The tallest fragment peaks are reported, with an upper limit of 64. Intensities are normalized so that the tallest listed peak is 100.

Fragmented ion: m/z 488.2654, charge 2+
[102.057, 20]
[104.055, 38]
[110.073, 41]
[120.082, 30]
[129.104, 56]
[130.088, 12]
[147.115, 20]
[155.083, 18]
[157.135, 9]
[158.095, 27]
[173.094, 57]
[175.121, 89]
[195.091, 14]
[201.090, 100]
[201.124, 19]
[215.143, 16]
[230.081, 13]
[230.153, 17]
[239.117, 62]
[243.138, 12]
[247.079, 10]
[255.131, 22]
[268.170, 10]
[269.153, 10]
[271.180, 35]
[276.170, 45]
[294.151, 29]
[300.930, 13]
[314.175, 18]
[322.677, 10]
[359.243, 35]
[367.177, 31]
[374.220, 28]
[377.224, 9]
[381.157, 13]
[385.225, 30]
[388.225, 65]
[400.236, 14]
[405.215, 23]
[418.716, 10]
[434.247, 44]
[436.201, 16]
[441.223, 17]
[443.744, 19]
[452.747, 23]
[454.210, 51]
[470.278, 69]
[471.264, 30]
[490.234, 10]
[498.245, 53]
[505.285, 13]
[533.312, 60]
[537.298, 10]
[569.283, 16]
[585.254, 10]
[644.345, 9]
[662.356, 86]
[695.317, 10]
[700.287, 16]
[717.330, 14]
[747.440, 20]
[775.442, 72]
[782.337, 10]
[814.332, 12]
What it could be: {"AEIEKETR": "99%"}
Error: +13.3 ppm | Matched intensity: 40% | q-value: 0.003 | Observed mass: 974.516 Da | Specificity: one end was not made by the enzyme
Peak labels: E immonium at 102.06; y1-NH3 at 158.10; a2 at 173.09; y1 at 175.12; b2 at 201.09; y2 at 276.17; b3 at 314.18; y5-H2O++ at 322.68; y6++ at 388.23; y3 at 405.22; y7-H2O++ at 443.74; y7++ at 452.75; y4 at 533.31; y5-H2O at 644.35; y5 at 662.36; y6 at 775.44

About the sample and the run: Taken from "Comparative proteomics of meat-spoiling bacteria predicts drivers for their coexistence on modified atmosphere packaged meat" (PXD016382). Sample details: material: bacterial cells; medium: meat simulation medium; time: exponential growth phase. Peptides were generated by digestion with trypsin. Fragmentation: HCD; instrument: Q Exactive HF-X.